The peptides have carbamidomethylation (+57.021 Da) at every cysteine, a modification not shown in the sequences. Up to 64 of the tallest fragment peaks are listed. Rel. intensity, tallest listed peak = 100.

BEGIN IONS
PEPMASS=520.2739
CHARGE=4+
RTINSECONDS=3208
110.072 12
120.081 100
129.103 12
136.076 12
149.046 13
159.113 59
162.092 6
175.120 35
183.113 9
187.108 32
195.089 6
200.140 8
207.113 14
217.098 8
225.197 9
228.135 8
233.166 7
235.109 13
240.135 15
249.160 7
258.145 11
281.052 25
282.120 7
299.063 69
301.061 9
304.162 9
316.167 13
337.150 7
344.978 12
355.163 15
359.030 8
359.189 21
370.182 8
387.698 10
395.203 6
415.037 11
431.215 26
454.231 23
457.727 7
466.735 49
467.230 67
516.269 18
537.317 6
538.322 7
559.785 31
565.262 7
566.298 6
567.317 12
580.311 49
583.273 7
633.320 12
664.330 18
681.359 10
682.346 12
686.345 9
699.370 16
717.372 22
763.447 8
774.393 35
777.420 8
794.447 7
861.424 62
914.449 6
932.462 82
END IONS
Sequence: EKDVLNIFSVASGHLYER picked at isotope +1
Probability correct: 90%
PTMs: none | Formula: C93H145N25O29 | Monoisotopic mass: 2076.0640 Da | Cleavages seen: 13 of 17 | Residues whose order the peaks leave open: E1-K2, D3-N6
What each peak is:
* 175.120 = y1
* 304.162 = y2
* 467.230 = y3
* 580.311 = y4
* 717.372 = y5
* 359.189 = y5++
* 774.393 = y6
* 387.698 = y6++
* 861.424 = y7
* 431.215 = y7++
* 932.462 = y8
* 466.735 = y8++
* 516.269 = y9++
* 559.785 = y10++
* 633.320 = y11++
* 258.145 = b2
* 699.370 = b6
* 914.449 = y8-H2O
* 457.727 = y8-H2O++
* 240.135 = b2-H2O
* 355.163 = b3-H2O
* 454.231 = b4-H2O
* 567.317 = b5-H2O
* 681.359 = b6-H2O
* 682.346 = b6-NH3
* 794.447 = b7-H2O
* 159.113 = int(SV-CO)
* 187.108 = int(SV)
* 195.089 = int(GH)
* 200.140 = int(LN-CO)
* 207.113 = int(FS-CO)
* 217.098 = int(FS-H2O)
* 228.135 = int(LN)
* 235.109 = int(FS)
* 282.120 = int(SGH)
* 395.203 = int(SGHL)
* 110.072 = Imm-H
* 120.081 = Imm-F
* 136.076 = Imm-Y

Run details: The sample was sourced from Homo sapiens. The proteins had been digested by trypsin. The spectra were recorded with HCD fragmentation.